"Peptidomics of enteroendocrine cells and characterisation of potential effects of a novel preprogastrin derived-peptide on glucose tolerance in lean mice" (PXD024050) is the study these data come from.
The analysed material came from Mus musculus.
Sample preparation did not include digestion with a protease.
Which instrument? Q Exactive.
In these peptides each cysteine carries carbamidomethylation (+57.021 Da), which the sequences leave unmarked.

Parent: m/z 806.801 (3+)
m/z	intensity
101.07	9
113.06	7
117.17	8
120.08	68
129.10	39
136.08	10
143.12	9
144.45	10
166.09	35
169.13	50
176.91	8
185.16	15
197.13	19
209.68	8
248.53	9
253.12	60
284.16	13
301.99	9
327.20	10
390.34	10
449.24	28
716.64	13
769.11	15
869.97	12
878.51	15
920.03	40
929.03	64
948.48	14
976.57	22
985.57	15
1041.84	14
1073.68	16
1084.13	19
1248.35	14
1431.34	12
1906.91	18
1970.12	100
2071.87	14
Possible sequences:
1. LVNLQHLDLLNNRLVTLPVSF	0.90
Modifications: none
Formula: C111H184N30O30
Monoisotopic mass: 2417.3795 Da
Share of listed intensity explained: 66%
Bond coverage: 6 of 20
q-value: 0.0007
Protein match: Leucine-rich repeat-containing protein 59 (Lrrc59, Q922Q8)
Species: Mus musculus
Peak identities: {"166.09": "y_1", "253.12": "y_2", "449.24": "y_4", "327.20": "b_3", "878.51": "b_15++", "929.03": "b_16++", "1970.12": "b_17", "985.57": "b_17++", "920.03": "b_16-H2O++", "976.57": "b_17-H2O++", "185.16": "a_2", "169.13": "int PV-CO", "197.13": "int PV", "284.16": "int PVS", "101.07": "imm(Q)", "120.08": "imm(F)"}